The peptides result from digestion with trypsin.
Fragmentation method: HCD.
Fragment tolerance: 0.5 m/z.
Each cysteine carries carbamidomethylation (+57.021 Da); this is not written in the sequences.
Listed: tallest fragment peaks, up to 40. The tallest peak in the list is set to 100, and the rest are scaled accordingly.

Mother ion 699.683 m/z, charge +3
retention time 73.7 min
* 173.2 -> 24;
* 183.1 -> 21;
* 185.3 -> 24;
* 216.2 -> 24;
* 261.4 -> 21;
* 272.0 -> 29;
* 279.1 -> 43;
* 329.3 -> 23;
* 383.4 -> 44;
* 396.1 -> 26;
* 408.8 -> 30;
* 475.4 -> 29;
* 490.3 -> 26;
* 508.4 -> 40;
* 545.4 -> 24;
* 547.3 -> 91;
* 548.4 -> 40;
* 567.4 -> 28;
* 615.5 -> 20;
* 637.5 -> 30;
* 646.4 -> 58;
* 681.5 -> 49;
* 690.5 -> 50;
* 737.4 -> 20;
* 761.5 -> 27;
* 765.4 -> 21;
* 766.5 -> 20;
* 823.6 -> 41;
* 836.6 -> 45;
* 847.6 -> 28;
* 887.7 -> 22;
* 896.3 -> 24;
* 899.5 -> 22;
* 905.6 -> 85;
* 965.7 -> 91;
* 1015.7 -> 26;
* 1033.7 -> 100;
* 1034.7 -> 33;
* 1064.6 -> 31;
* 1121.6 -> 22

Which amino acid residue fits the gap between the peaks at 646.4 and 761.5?
With a residue mass of 115.0, aspartate (D) matches the gap of 115.1.

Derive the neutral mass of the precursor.
Computed: 2096.027 Da. Method: (m/z − 1.00728) × 3.

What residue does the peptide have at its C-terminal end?
Arginine, written R.

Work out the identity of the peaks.
mz,ion
383.4,b7++
490.3,y4
508.4,b5
547.3,y5
548.4,y5 isotope
637.5,b6
646.4,y6
761.5,y7
765.4,b7
836.6,b8
905.6,y9
965.7,b9
1015.7,y11-H2O
1033.7,y11
1034.7,y11 isotope
1064.6,b10
1121.6,b11

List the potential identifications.
AHSVLEQAEVGAGSDVGPFAR, 0.99

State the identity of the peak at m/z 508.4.
The signal at m/z 508.4 is annotated b5: the first 5 residues (AHSVL), charge 1+.

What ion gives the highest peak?
Identity of m/z 1033.7: y11 - the last 11 residues (GAGSDVGPFAR), charge 1+.

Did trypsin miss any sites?
None were missed.